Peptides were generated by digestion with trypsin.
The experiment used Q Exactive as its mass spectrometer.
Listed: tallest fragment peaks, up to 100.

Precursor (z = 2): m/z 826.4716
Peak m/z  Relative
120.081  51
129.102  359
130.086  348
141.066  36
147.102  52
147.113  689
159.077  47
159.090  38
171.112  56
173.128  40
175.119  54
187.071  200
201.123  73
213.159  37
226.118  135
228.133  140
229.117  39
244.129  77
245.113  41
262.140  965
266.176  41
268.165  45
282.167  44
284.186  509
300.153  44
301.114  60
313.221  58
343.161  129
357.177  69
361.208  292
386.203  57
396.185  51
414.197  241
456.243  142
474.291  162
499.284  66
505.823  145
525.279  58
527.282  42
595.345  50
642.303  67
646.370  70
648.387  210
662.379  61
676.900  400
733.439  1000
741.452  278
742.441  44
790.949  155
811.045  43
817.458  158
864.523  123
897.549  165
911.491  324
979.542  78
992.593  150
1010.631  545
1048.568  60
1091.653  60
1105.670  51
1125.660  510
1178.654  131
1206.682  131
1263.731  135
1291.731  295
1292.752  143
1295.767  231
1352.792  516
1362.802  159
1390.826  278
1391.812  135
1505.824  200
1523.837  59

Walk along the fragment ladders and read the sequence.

Precursor (2+) at m/z 826.4716: neutral mass 1650.929 Da.

With water plus a proton (19.018) as the starting point, the y ladder from the C-terminus reads:
y1 147.113: +128.095 = K
y2 262.140: +115.027 = D
y3 361.208: +99.068 = V
y4 474.291: +113.083 = L/I
y 741.452: +267.161 = a stretch of undetermined residues
y 897.549: +156.097 = R
y 1010.631: +113.082 = L/I
y 1125.660: +115.029 = D
y 1295.767: +170.107 = possibly A + V, or G + L/I (order not shown)
y 1352.792: +57.025 = G
Subtract the last y ion from the whole peptide (MH+): 299.14 = possibly L/I + W (order not shown)

b ladder, read from the N-terminal end, beginning with a proton (1.007):
b 187.071: +186.064 = possibly W, or A + D, or E + G (order not shown)
b 300.153: +113.082 = L/I
b 357.177: +57.024 = G
b 414.197: +57.020 = G
b 527.282: +113.085 = L/I
b 642.303: +115.021 = D
b 911.491: +269.188 = possibly L/I + R (order not shown)
b 1178.654: +267.163 = a stretch of undetermined residues
b 1291.731: +113.077 = L/I
b 1505.824: +214.093 = possibly D + V (order not shown)
MH+ less water exceeds the last b ion by 128.10, corresponding to K

From these steps alone: [gap 186.064]LGGLDLR[gap 267.163]LVDK. I and L are not distinguished.

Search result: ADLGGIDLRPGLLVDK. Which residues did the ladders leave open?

186.064 = AD (calculated 186.064)
267.163 = PGL (calculated 267.158)
Peptide mass: 1650.930 Da (calculated).

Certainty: near certain
Fragment ions: y1-H2O (129.102); y1-NH3 (130.086); y1 (147.113); a2 (159.077); int LG (171.112); b2 (187.071); int DL-CO (201.123); int LV (213.159); int LGG (228.133); int DL (229.117); y2-H2O (244.129); y2-NH3 (245.113); y2 (262.140); int PGL (268.165); b3 (300.153); int DLGG (343.161); b4 (357.177); y3 (361.208); a5 (386.203); b5-H2O (396.185); b5 (414.197); b9 2+ (456.243); y4 (474.291); a6 (499.284); y9 2+ (505.823); b6 (527.282); int PGLLVD (595.345); b7 (642.303); b13 2+ (646.370); y12 2+ (648.387); y13 2+ (676.900); y14 2+ (733.439); y7 (741.452); y15 2+ (790.949); precursor-H2O 2+ (817.458); y8 (897.549); b9 (911.491); y9 (1010.631); y10 (1125.660); b12 (1178.654); a13 (1263.731); b13 (1291.731); y12 (1295.767); y13 (1352.792); b15 (1505.824)